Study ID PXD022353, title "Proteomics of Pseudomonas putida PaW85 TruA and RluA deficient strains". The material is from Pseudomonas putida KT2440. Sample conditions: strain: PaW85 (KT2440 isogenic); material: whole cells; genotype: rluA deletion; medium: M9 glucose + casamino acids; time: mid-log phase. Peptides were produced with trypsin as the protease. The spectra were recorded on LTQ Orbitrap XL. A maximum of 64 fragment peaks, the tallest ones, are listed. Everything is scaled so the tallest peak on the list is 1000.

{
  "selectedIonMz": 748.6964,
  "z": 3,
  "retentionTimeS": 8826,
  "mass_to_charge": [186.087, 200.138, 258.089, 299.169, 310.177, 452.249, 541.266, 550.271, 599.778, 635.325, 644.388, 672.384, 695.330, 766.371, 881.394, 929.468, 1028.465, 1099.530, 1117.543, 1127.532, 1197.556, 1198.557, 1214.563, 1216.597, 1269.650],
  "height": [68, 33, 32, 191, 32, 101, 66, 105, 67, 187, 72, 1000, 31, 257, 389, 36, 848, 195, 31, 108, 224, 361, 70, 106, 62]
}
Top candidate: VRVVSMPC(cam)TSVFDAQDAAYK (confidence 99%)
PTMs: carbamidomethylation on C8
Matched intensity: 71%
Backbone bonds with an ion: 10 of 19
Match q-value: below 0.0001
Organism: Pseudomonas putida
Neutral mass: 2243.067 Da
Peak labels:
258.089  internal PC(cam)
310.177  y2
452.249  y4
550.271  b10-H2O++
644.388  a6
672.384  b6
695.330  y6
766.371  y7
881.394  y8
929.468  b8
1028.465  y9
1099.530  b10-H2O
1117.543  b10
1127.532  y10
1214.563  y11